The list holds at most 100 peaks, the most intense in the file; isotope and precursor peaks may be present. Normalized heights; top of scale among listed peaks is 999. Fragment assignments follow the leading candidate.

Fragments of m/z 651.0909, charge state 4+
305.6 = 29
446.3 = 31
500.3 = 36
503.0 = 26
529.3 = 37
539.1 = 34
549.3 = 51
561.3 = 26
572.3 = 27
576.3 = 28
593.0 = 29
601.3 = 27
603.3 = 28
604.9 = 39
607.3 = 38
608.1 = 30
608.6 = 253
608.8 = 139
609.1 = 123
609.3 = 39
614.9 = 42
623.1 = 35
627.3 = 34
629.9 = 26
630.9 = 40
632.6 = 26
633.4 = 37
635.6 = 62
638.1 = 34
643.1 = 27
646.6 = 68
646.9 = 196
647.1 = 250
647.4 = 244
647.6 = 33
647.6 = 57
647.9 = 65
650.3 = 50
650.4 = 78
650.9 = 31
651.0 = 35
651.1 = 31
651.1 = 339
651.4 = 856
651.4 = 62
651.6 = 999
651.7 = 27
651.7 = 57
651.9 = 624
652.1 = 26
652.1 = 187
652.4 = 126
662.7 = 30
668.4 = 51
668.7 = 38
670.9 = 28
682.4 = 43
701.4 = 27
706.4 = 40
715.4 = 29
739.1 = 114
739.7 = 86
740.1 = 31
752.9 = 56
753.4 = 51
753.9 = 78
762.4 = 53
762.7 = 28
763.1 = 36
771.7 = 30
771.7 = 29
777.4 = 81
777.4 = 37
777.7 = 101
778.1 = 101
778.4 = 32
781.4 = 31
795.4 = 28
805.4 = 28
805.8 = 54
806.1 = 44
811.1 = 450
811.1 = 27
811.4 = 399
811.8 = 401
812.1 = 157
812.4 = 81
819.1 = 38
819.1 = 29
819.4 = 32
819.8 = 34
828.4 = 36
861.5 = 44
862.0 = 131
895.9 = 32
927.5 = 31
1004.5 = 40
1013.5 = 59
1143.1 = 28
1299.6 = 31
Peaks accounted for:
- b10²⁺, 549.3
- b11-H2O²⁺, 604.9
- b16³⁺, 609.1
- precursor-H2O⁴⁺, 646.9
- y17³⁺, 668.4
- b12²⁺, 670.9
- y6, 706.4
- y13²⁺, 752.9
- y7, 777.4
- y21³⁺, 811.1
- y9, 1004.5
- b18²⁺, 1013.5
Best candidate: GLTDNVERIVENEKINAEKSSKQ
ID confidence: near certain
Other candidates: n/a
Mods: none; Theoretical neutral mass: 2600.3406 Da; Mass error: -2.3 ppm; Explained intensity: 13%; Bonds covered: 8 of 22; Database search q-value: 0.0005; Protein: Protein dpy-30 homolog (DPY30, Q9C005); Protein positions: 22-44; Cleavage: one end was not made by the enzyme

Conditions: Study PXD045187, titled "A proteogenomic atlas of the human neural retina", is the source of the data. The analysed material came from Homo sapiens. Sample conditions: material: neural retina; clinical group: healthy (no visual impairment). Proteins were digested with chymotrypsin. What were the spectra measured on? timsTOF Pro 2. Fragment tolerance: 0.5 m/z.